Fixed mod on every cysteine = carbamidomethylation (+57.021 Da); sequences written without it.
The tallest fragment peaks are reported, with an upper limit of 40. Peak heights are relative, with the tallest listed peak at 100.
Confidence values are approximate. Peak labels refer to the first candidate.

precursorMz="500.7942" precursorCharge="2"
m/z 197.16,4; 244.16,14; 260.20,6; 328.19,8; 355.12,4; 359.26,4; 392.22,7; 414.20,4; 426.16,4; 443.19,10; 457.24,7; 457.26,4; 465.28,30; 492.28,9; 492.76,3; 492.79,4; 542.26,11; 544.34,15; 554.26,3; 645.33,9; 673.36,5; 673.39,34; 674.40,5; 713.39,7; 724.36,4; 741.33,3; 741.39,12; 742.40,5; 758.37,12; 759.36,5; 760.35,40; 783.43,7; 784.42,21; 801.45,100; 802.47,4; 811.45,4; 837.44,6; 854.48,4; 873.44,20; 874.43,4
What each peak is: y2 +LK at 260.20; y3 +V at 359.26; y5 +NA at 544.34; y6 +E at 673.39; y7 +Q at 801.45; y8++ +K at 465.28; b3 +AKQ at 328.19; b4 +E at 457.24; b7 +NAV at 741.39; b8 +L at 854.48; y7-H2O at 783.43; y7-NH3 at 784.42; y7-H2O++ at 392.22; b5-NH3 at 554.26; b7-NH3 at 724.36; b8-NH3 at 837.44; a7 at 713.39; precursor-NH3++ at 492.28; int. ENAV at 414.20; int. QENA at 443.19
Ranking:
1. AKQENAVLK	very strong
Chemical formula: C43H77N13O14; Precursor error: +2.5 ppm; Intensity explained: 65%; Backbone bonds with an ion: 7 of 8; Protein match: Vitamin B12 import ATP-binding protein BtuD (NEF87_000726, A0ABY6HLQ3); Position in protein: 138-146

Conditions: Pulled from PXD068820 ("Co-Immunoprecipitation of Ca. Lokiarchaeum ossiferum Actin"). Sample species: Candidatus Lokiarchaeum ossiferum. The sample: material: formaldehyde-crosslinked cell lysate; treatment: IgG beads (control); extract: immunoprecipitation, on-bead digest. Enzyme: trypsin. Acquisition instrument: timsTOF HT.